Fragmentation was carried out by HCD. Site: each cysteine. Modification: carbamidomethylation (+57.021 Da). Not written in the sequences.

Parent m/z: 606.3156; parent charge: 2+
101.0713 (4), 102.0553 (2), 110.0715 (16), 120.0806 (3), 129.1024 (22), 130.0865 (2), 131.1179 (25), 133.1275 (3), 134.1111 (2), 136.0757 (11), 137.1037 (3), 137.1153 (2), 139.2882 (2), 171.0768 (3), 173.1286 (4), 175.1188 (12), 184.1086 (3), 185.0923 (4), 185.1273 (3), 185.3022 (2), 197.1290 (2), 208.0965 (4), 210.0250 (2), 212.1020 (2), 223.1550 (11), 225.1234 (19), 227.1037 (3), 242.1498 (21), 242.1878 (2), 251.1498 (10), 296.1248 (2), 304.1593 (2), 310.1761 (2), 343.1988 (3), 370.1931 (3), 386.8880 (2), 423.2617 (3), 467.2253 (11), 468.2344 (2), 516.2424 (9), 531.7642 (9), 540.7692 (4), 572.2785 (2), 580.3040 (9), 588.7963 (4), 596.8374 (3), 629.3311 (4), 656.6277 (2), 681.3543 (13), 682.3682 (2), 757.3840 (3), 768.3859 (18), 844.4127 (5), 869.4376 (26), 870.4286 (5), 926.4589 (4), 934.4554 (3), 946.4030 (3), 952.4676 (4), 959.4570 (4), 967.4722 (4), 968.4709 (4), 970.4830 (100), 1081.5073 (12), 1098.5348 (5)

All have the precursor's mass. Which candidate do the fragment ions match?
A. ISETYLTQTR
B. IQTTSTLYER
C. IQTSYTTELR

B, IQTTSTLYER. How many b and y ions match? 2 for A, 11 for B and 7 for C.

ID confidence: 99%
Assignments:
- y1+ +R, 175.1188
- y2+ +E, 304.1593
- y3+ +Y, 467.2253
- y4+ +L, 580.3040
- y5+ +T, 681.3543
- y6+ +S, 768.3859
- y7+ +T, 869.4376
- y8+ +T, 970.4830
- y9+ +Q, 1098.5348
- b2+ +IQ, 242.1498
- b3+ +T, 343.1988
- y8-H2O+, 952.4676
- y9-NH3+, 1081.5073
- y9-H2O++, 540.7692
- b2-NH3+, 225.1234
- immonium Q, 101.0713
- immonium E, 102.0553
- immonium Y, 136.0757